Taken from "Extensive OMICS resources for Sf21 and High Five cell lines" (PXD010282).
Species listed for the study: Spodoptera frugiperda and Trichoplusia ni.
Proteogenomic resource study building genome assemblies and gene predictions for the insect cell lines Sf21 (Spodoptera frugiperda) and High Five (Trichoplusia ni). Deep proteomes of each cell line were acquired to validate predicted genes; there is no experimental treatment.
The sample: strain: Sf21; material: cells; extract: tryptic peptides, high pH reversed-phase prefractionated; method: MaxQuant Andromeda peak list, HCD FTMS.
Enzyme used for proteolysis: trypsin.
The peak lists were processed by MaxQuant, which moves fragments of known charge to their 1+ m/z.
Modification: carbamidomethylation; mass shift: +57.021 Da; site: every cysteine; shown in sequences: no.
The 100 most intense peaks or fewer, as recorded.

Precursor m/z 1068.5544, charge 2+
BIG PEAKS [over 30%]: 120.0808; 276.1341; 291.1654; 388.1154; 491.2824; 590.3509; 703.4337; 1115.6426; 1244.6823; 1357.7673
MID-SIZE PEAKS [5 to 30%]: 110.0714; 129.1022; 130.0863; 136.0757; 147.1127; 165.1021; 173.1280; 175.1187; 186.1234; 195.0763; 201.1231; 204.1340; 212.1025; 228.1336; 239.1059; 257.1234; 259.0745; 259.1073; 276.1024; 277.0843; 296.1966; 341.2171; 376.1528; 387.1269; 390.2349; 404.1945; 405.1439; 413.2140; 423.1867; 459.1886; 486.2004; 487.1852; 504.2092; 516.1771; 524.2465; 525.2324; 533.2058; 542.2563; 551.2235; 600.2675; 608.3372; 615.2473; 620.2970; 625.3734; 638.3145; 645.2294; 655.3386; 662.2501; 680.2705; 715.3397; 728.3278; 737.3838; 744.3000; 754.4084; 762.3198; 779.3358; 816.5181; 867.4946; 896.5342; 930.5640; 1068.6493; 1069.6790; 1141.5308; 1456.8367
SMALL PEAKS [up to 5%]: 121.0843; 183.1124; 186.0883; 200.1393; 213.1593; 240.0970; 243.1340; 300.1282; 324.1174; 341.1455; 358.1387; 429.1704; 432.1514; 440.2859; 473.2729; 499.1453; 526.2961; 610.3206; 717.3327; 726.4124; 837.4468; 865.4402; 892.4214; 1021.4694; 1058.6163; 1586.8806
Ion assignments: {"120.0808": "immonium F", "121.0843": "immonium F M+1", "129.1022": "y(1)-H2O", "130.0863": "y(1)-NH3", "147.1127": "y(1)", "173.1280": "internal-VT-CO", "183.1124": "internal-VT-H2O", "186.0883": "internal-GQ", "186.1234": "y(2)-H2O", "200.1393": "internal-NI-CO", "201.1231": "internal-VT", "204.1340": "y(2)", "213.1593": "internal-VL", "228.1336": "internal-NI", "243.1340": "internal-LE", "257.1234": "internal-QQ", "259.0745": "internal-M[+15.9949]E-H2O", "259.1073": "b(2)-NH3", "276.1024": "internal-QM[+15.9949]", "276.1341": "b(2)", "277.0843": "internal-M[+15.9949]E", "291.1654": "y(3)", "300.1282": "internal-GQN", "341.2171": "internal-NIL", "358.1387": "internal-M[+15.9949]EV-H2O", "376.1528": "internal-M[+15.9949]EV", "387.1269": "internal-QM[+15.9949]E-H2O", "390.2349": "y(4)", "404.1945": "b(3)", "405.1439": "internal-QM[+15.9949]E", "413.2140": "internal-GQNI", "429.1704": "internal-EGQN", "440.2859": "internal-NILV", "473.2729": "y(5)-H2O", "491.2824": "y(5)", "504.2092": "internal-QM[+15.9949]EV", "533.2058": "internal-QQM[+15.9949]E", "551.2235": "b(4)", "590.3509": "y(6)", "680.2705": "b(5)", "703.4337": "y(7)", "715.3397": "b(6)-CH4SO", "779.3358": "b(6)", "816.5181": "y(8)", "892.4214": "b(7)", "930.5640": "y(9)", "1021.4694": "b(8)", "1058.6163": "y(10)", "1115.6426": "y(11)", "1244.6823": "y(12)", "1357.7673": "y(13)", "1456.8367": "y(14)"}
Best match: FQQM[+15.9949]EVLEGQNILVTVSGK
Estimated confidence: 0.99
Close rivals: nothing close
PTMs: oxidation on M4 | Molecular formula: C93H154N24O31S | Precursor error: +0.5 ppm | Bonds covered: 17 of 18 | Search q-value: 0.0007 | Precursor neutral mass: 2135.094 Da